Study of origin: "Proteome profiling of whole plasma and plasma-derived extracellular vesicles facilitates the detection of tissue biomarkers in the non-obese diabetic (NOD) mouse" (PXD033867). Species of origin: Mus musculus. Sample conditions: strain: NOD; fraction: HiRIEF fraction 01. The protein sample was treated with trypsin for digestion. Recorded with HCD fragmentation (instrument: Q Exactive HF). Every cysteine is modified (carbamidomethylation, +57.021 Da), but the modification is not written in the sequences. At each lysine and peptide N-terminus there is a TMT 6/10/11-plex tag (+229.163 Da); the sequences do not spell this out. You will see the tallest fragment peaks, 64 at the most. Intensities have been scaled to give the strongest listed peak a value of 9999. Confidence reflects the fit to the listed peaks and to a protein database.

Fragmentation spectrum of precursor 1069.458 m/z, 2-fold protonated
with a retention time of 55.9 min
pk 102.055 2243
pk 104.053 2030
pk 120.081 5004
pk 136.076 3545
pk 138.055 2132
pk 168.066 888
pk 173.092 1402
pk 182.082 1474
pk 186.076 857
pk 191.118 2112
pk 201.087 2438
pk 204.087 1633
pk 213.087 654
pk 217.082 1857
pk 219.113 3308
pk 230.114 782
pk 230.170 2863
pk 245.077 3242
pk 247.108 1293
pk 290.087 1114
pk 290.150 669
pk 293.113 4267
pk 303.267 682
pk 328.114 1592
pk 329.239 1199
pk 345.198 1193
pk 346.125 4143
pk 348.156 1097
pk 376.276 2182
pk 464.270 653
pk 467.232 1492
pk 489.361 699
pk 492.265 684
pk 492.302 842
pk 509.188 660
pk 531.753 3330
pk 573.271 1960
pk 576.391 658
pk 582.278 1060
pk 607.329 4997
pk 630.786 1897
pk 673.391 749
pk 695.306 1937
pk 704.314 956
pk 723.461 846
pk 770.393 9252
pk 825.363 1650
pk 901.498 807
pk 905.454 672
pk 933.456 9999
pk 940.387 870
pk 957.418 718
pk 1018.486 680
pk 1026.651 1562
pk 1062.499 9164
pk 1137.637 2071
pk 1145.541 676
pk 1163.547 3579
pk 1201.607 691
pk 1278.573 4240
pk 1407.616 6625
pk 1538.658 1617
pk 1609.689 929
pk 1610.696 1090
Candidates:
1. VYDYYETDEMAFAEY, probability 99%
Elemental formula: C96[13C]4H133N16[15N]O33S | Calculated mass: 2136.9077 Da | Explained intensity: 71% | Bond coverage: 12 of 14 | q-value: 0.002 | Source protein: Murinoglobulin-1 (Mug1, P28665) | Residues: 1451-1465 | Organism: Mus musculus | Residues whose order the peaks leave open: F12-E14
Assignments:
immonium E 102.06
immonium M 104.05
immonium F 120.08
immonium Y 136.08
internal-AE-28 173.09
y1 182.08
internal-AF-28 191.12
internal-AE 201.09
internal-TD 217.08
internal-AF 219.11
intact tag 230.17
internal-DE 245.08
internal-AFA 290.15
y2-18 293.11
internal-ETD-18 328.11
b1 329.24
internal-ETD 346.13
internal-FAE 348.16
b2 492.30
internal-YETD 509.19
b3 607.33
b4 770.39
b5 933.46
b6 1062.50
b7-18 1145.54
b7 1163.55
b8 1278.57
b9 1407.62
b10 1538.66
b11 1609.69
b11 isotope 1610.70